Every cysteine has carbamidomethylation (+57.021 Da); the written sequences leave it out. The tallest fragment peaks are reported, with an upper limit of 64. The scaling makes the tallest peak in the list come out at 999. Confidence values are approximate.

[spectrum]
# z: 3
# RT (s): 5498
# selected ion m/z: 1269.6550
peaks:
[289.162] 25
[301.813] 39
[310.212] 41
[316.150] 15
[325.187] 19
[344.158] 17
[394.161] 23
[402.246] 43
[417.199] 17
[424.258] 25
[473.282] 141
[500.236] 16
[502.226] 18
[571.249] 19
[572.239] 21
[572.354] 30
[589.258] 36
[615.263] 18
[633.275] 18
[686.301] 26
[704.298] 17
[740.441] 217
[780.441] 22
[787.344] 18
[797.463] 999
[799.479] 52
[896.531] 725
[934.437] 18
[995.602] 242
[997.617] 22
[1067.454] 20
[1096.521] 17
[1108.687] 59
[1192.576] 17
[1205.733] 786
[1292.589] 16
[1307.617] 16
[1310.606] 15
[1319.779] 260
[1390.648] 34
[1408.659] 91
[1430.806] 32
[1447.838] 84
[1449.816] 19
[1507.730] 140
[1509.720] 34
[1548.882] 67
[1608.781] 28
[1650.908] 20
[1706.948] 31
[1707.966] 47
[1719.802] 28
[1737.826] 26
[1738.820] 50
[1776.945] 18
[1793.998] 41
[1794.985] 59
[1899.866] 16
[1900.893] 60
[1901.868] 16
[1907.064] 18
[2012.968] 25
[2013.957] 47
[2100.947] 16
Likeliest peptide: SLDTTDATFDNKVVTEYISGTTQNPLVVGPAVALNR
Match confidence: 0.99
Chemical formula: C166H268N44O58
Precursor mass error: +1.5 ppm
Matched intensity: 90%
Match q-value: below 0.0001
From protein: Uncharacterized protein (SMACR_02523, A0A8S8ZLI7)
Residues: 218-253
Organism: Sordaria macrospora
Observed mass: 3805.943 Da
Stretches of unproven order: S1-D3, T5-D6, A7-D10, N11-V13, G20-T21, P30-A31, N35-R36
Fragment ions: y2 (289.162); y3 (402.246); y4 (473.282); y5 (572.354); y7 (740.441); y8 (797.463); y9 (896.531); y10 (995.602); y11 (1108.687); y12 (1205.733); y13 (1319.779); y14 (1447.838); y15 (1548.882); y17 (1706.948); y18 (1793.998); y19 (1907.064); b3 (316.150); b4 (417.199); b6 (633.275); b10 (1067.454); b13 (1408.659); b14 (1507.730); b15 (1608.781); b16 (1737.826); b17 (1900.893); b18 (2013.957); y8-NH3 (780.441); y14-NH3 (1430.806); y18-NH3 (1776.945); b5-H2O (500.236); b6-H2O (615.263); b7-H2O (686.301); b8-H2O (787.344); b13-H2O (1390.648); b16-H2O (1719.802); internal-PLV (310.212); internal-NPL (325.187); internal-TQN (344.158); internal-TEY (394.161); internal-NPLV (424.258); y17 isotope (1707.966); b16 isotope (1738.820)

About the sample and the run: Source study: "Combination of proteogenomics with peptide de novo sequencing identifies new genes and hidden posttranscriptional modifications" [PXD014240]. The biological material was derived from Sordaria macrospora. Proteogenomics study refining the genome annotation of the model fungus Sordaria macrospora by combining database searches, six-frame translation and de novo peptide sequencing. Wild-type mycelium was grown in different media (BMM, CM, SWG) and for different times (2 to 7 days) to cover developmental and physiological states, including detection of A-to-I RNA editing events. Proteolytic enzyme: trypsin.